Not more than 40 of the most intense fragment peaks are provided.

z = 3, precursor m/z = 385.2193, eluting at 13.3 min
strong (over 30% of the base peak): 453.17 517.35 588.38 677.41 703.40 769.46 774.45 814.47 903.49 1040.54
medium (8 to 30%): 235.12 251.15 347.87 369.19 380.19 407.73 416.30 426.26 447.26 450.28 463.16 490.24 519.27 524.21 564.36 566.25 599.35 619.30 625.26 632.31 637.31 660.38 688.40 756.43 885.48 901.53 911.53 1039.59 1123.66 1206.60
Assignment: LHEADATLKR, probability 0.90
Modifications: none
Formula: C49H84N16O16
Share of listed intensity explained: 46%
Backbone bonds with an ion: 7 of 9
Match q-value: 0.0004
Protein match: Golgin subfamily A member 5 (GOLGA5, Q8TBA6)
Residues: 354-363
Annotated peaks: {"416.30": "y3", "517.35": "y4", "588.38": "y5", "703.40": "y6", "774.45": "y7", "903.49": "y8", "1040.54": "y9", "251.15": "b2", "380.19": "b3", "566.25": "b5", "756.43": "y7-H2O", "885.48": "y8-H2O", "453.17": "HEAD internal"}

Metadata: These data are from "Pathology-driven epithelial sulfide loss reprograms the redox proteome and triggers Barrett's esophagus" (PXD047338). The biological source of the sample is Homo sapiens. Recorded for this sample: material: esophageal biopsy. The proteins were cleaved with trypsin. These spectra were measured on timsTOF Pro 2.